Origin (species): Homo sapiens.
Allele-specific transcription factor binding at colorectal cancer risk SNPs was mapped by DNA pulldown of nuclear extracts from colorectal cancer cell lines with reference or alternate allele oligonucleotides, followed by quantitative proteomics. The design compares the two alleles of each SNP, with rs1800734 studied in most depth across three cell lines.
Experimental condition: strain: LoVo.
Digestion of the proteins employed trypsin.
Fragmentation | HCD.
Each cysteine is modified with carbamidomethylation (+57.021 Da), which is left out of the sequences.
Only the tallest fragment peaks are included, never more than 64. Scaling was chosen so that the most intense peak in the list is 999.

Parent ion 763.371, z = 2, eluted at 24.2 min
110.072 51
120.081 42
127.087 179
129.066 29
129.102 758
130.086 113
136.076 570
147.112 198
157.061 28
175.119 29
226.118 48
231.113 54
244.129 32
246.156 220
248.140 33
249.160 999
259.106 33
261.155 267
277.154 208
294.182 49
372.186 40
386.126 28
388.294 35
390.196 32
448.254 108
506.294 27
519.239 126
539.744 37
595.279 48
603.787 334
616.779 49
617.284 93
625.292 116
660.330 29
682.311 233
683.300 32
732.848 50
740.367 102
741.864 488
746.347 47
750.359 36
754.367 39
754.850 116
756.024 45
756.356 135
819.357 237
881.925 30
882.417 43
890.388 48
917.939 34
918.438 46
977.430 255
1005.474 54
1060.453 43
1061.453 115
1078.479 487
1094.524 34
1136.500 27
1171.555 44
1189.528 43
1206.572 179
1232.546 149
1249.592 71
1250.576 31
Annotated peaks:
imm. H	110.072
y(1)-18	129.102
y(1)-17	130.086
imm. Y	136.076
y(1)	147.112
y(2)-17	244.129
y(2)	261.155
y(3)-18	372.186
y(3)	390.196
b(3)	448.254
y(4)	519.239
y(9)^2	539.744
y(10)-17^2	595.279
y(10)^2	603.787
y(11)^2	660.330
parent-18^2	754.367
parent-17^2	754.850
y(6)	819.357
y(8)	977.430
y(9)-17	1061.453
y(9)	1078.479
y(10)	1206.572
Rank 1: [Carbamyl]-YIKTSAHYEENK, very high, 99%
Molecular formula: C67H100N18O23
Bond coverage: 9 of 11
Order not fixed by the main ion series: S5-A6, H7-Y8